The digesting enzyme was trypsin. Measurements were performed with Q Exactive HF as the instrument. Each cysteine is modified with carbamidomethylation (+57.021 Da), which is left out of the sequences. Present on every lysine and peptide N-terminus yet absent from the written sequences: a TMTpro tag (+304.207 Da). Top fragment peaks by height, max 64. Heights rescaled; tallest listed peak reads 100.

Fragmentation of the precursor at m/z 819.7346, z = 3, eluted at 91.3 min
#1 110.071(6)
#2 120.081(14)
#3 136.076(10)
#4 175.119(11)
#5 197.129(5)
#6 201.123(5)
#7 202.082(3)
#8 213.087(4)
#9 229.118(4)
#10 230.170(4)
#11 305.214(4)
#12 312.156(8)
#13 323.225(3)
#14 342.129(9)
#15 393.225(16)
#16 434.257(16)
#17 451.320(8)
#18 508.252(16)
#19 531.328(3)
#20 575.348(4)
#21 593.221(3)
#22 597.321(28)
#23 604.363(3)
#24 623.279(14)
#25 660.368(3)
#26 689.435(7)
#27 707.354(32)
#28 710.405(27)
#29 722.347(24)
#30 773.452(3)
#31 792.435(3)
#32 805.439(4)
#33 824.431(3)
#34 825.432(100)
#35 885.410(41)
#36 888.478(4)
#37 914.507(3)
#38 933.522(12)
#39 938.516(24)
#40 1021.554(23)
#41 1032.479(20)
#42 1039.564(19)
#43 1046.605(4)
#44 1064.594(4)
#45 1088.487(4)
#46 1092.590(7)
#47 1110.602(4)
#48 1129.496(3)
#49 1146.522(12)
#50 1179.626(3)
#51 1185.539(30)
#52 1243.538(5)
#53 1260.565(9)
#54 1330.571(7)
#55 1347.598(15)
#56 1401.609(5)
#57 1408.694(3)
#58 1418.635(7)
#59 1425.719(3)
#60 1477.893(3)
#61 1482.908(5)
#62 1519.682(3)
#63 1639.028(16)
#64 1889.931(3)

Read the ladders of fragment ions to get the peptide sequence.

The neutral mass of the precursor (m/z 819.7346, 3+) is 2456.182 Da.

y series, reading in from the C-terminus, initial value water plus a proton (19.018):
y1 175.119: +156.101 = R
y3 393.225: +218.106 = a gap consistent with A + F
y4 508.252: +115.027 = D
y5 623.279: +115.027 = D
y6 722.347: +99.068 = V
y7 885.410: +163.063 = Y
y8 1032.479: +147.069 = F
y9 1146.522: +114.043 = N
y10 1260.565: +114.043 = N
y11 1347.598: +87.033 = S
y12 1418.635: +71.037 = A
y13 1519.682: +101.047 = T
End of the y ladder to MH+: 937.51 = a gap of unknown composition

b series from the N-terminal end, starting value H+ (1.007):
b1 434.257: +433.250 = E with the terminal +304.21
b2 597.321: +163.064 = Y
b3 710.405: +113.084 = L/I
b4 825.432: +115.027 = D
b5 938.516: +113.084 = L/I
b6 1039.564: +101.048 = T
b7 1110.602: +71.038 = A
b? 1425.719: +315.117 = a gap consistent with E + W

Combined: EYLDLTASNNFYVDD{218.106}R. These steps give only the mass of each gap. Any L could be I.

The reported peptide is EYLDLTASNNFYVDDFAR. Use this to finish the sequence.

218.106: FA, 218.106 by calculation
Peptide mass: 2456.182 Da (calculated).

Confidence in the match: confident
Marked peaks:
m/z 120.08: F immonium
m/z 136.08: Y immonium
m/z 175.12: y1
m/z 201.12: int(LD-CO)
m/z 202.08: int(SN)
m/z 229.12: int(LD)
m/z 305.21: cleaved tag
m/z 393.23: y3
m/z 434.26: b1
m/z 508.25: y4
m/z 597.32: b2
m/z 623.28: y5
m/z 710.41: b3
m/z 722.35: y6
m/z 825.43: b4
m/z 885.41: y7
m/z 938.52: b5
m/z 1021.55: b6-H2O
m/z 1032.48: y8
m/z 1039.56: b6
m/z 1092.59: b7-H2O
m/z 1110.60: b7
m/z 1129.50: y9-NH3
m/z 1146.52: y9
m/z 1179.63: b8-H2O
m/z 1243.54: y10-NH3
m/z 1260.57: y10
m/z 1330.57: y11-NH3
m/z 1347.60: y11
m/z 1401.61: y12-NH3
m/z 1408.69: b10-NH3
m/z 1418.64: y12
m/z 1425.72: b10
m/z 1519.68: y13